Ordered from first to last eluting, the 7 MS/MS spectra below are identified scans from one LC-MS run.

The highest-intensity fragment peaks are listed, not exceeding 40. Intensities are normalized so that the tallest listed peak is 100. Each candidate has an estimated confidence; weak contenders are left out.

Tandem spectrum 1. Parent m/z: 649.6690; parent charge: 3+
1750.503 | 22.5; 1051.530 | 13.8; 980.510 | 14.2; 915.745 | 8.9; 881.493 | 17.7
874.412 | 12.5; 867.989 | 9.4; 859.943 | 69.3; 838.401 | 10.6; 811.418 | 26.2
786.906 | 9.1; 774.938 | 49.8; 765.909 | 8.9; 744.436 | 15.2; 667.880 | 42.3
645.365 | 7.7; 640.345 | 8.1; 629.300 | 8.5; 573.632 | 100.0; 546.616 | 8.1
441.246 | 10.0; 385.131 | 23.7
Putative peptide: EVPGDDPEVKHVAEQAVK (90%)
Interpreted peaks:
645.37	y6
744.44	y7
881.49	y8
441.25	y8^2+
667.88	y12^2+
811.42	y15^2+
859.94	y16^2+
573.63	y16^3+

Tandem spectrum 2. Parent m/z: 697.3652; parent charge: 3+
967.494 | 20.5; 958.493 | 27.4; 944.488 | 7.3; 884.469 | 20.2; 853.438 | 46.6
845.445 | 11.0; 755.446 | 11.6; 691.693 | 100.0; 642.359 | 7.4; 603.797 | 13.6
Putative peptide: RLDSIGLENTEANRQAFR (90%)
Interpreted peaks:
603.80	y10^2+
853.44	y15^2+
967.49	y17^2+
642.36	b6
755.45	b7
958.49	b17^2+
845.45	y7-NH3
691.69	precursor-NH3^3+

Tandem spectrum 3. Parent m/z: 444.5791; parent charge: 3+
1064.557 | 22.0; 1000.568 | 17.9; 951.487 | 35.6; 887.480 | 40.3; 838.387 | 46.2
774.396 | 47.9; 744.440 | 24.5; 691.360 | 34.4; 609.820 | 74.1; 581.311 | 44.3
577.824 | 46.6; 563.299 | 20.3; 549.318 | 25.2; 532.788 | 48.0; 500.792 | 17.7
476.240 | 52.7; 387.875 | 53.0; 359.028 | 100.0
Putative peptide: IGPLLM[Oxidation]QMEKR (98%)
Interpreted peaks:
563.30	y4
691.36	y5
838.39	y6
951.49	y7
476.24	y7^2+
1064.56	y8
532.79	y8^2+
581.31	y9^2+
387.88	y9^3+
609.82	y10^2+
774.40	y6-CH4SO
887.48	y7-CH4SO
1000.57	y8-CH4SO
577.82	y10-CH4SO^2+

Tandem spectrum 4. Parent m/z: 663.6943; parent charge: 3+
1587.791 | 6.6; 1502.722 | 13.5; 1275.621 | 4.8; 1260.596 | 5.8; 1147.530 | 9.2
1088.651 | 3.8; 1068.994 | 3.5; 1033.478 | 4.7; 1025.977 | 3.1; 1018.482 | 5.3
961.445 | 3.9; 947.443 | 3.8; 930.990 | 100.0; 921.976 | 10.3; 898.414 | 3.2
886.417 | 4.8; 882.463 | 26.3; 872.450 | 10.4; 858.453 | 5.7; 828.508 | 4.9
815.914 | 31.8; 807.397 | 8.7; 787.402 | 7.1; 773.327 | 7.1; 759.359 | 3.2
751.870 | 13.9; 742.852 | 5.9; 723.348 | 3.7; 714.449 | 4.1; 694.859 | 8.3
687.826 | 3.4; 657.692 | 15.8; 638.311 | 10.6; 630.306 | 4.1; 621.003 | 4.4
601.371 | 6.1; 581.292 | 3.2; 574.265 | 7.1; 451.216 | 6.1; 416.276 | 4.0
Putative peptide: KPGMTRDDLFNINAGIVK (99%)
Interpreted peaks:
601.37	y6
714.45	y7
828.51	y8
1088.65	y10
882.46	y16^2+
930.99	y17^2+
451.22	b8^2+
581.29	b10^2+
1275.62	b11
638.31	b11^2+
694.86	b12^2+
1502.72	b13
751.87	b13^2+
787.40	b14^2+
815.91	b15^2+
872.45	b16^2+
921.98	b17^2+
807.40	b15-NH3^2+
657.69	precursor-H2O^3+

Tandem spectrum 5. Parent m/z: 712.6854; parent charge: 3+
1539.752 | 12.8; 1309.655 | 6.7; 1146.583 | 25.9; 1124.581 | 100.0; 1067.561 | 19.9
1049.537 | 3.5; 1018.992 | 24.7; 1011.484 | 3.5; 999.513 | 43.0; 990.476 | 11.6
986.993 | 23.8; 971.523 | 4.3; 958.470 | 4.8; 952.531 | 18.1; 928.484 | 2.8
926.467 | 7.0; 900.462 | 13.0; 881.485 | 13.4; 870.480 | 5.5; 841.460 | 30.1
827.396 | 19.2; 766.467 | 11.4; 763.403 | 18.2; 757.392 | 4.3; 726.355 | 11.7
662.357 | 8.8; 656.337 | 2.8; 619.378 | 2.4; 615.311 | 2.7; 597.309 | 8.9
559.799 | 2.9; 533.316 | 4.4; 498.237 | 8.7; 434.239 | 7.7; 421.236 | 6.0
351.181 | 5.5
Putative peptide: VGDLDRTIEFYTEVFGM[Oxidation]K (99%)
Interpreted peaks:
498.24	y4
597.31	y5
726.36	y6
827.40	y7
990.48	y8
1018.99	y17^2+
656.34	b6
757.39	b7
870.48	b8
999.51	b9
1146.58	b10
1309.66	b11
1539.75	b13
662.36	y6-CH4SO
763.40	y7-CH4SO
926.47	y8-CH4SO
986.99	y17-CH4SO^2+
971.52	a9

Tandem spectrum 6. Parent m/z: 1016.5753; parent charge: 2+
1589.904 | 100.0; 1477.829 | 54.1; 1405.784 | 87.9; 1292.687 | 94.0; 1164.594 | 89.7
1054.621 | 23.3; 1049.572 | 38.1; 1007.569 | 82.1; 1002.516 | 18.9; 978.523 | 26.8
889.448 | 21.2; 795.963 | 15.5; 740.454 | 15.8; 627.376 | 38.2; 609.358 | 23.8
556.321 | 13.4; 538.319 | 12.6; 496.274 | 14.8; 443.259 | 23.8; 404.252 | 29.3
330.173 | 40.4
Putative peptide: ESLLLALKDAGGFEALVTGK (90%)
Interpreted peaks:
404.25	y4
978.52	y10
1049.57	y11
1164.59	y12
1292.69	y13
1405.78	y14
1589.90	y16
330.17	b3
443.26	b4
627.38	b6
740.45	b7
1054.62	b10
556.32	b11^2+
538.32	b5-H2O
609.36	b6-H2O
1007.57	precursor-H2O^2+

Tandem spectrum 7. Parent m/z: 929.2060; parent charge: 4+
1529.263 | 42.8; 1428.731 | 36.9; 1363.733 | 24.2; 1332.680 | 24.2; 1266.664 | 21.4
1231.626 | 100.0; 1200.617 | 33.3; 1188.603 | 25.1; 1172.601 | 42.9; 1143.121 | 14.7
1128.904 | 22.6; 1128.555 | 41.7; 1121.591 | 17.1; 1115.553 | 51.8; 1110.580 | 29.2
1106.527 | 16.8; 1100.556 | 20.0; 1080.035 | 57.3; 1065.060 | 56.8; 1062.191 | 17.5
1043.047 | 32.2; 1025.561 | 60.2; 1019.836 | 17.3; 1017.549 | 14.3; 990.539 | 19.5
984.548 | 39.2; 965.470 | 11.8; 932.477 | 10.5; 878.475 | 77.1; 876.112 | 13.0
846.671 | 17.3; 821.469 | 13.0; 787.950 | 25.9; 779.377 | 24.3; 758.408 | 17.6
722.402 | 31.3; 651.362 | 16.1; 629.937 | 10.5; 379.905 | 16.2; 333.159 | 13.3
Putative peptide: AFNPTQAEETYSM[Oxidation]VTANRFWSQIFGVAFSNKR (90%)
Interpreted peaks:
651.36	y5
722.40	y6
821.47	y7
1025.56	y9
1065.06	y18^2+
1231.63	y21^2+
333.16	b3

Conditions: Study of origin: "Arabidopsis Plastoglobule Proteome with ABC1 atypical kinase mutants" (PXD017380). This one is from Arabidopsis thaliana. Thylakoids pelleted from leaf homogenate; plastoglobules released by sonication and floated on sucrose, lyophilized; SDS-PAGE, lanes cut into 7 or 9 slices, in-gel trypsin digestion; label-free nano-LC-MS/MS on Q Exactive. Conditions of this sample: strain: Col-0; time: 2.5 weeks growth; medium: soil, 16 hour photoperiod. The proteins had been digested by trypsin. Measured on Q Exactive.